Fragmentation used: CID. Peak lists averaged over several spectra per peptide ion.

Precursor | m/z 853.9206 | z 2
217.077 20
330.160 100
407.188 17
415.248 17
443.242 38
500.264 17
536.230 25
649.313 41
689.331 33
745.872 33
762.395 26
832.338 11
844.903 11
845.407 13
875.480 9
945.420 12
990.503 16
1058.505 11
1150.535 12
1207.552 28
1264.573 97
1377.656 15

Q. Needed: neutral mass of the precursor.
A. Taking the proton mass 1.00728 off the m/z and then multiplying by 2 gives 1705.827 Da.

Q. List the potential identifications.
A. SELIGGC(+57.02)DIILEMEK
Conf.: 99%
Alternative assignments: none close

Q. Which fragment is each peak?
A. [(217.077, "b(2)"), (330.160, "b(3)"), (407.188, "y(3)"), (415.248, "a(4)"), (443.242, "b(4)"), (500.264, "b(5)"), (536.230, "y(4)"), (649.313, "y(5)"), (689.331, "y(12)++"), (745.872, "y(13)++"), (762.395, "y(6)"), (832.338, "b(8)"), (844.903, "precursor-H2O++"), (845.407, "precursor-H2O++ isotope"), (875.480, "y(7)"), (945.420, "b(9)"), (990.503, "y(8)"), (1058.505, "b(10)"), (1150.535, "y(9)"), (1207.552, "y(10)"), (1264.573, "y(11)"), (1377.656, "y(12)")]

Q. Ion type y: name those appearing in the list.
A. y3, y4, y5, y6, y7, y8, y9, y10, y11, y12 and y13.